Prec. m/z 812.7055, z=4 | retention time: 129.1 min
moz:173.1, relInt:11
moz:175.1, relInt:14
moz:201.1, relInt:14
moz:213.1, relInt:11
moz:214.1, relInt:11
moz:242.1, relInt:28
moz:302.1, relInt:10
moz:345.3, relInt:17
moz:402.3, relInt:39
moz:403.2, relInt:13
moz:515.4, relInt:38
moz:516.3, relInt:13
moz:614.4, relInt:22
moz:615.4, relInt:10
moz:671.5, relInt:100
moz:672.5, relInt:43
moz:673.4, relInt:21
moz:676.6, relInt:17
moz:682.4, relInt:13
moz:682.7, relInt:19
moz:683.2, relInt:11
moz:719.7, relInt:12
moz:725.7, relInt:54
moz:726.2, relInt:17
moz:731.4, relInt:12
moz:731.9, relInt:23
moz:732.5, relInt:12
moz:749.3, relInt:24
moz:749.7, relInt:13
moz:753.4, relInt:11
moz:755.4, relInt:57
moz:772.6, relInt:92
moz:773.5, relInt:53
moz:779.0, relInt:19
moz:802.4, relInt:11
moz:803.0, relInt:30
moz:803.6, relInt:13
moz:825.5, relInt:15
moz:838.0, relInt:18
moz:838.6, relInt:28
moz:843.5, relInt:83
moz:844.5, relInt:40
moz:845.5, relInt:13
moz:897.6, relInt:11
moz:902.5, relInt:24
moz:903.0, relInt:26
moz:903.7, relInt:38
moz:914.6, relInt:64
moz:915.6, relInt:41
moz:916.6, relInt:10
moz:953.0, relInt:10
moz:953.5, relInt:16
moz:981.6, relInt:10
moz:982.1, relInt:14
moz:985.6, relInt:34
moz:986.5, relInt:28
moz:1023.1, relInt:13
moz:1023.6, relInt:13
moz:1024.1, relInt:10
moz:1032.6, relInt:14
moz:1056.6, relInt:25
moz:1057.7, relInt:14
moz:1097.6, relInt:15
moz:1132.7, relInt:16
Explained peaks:
| m/z | ion |
|---|---|
| 175.1 | y1 |
| 345.3 | y3 |
| 402.3 | y4 |
| 614.4 | y6 |
| 671.5 | y7 |
| 772.6 | y8 |
| 843.5 | y9 |
| 914.6 | y10 |
| 985.6 | y11 |
| 1056.6 | y12 |
| 838.0 | b16++ |
| 902.5 | b17++ |
| 953.5 | b18++ |
| 981.6 | b19++ |
| 825.5 | y9-H2O |
| 897.6 | y10-NH3 |
| 1023.1 | b20-H2O++ |
| 515.4 | y5 or b5 |
| 755.4 | b22+++ or y8-NH3 |
| 403.2 | y4 M+1 |
| 615.4 | y6 M+1 |
| 672.5 | y7 M+1 |
| 773.5 | y8 M+1 |
| 844.5 | y9 M+1 |
| 915.6 | y10 M+1 |
| 1057.7 | y12 M+1 |
Plausible peptides:
* KLSVSQVVHKAVLDVAETGTEAAAATGVIGGIR (prob. 99%)
Modifications: none | Calculated mass: 3246.7936 Da | Mass error: -0.2 ppm | Bonds covered: 14 of 32 | Measured neutral mass: 3246.793 Da | Stretches of unproven order: K1-A16, T20-E21, V28-I29, G31-I32

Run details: The sample is from Mus musculus. The peptides come from proteins digested with trypsin. Fragment m/z values are accurate only to about 0.5.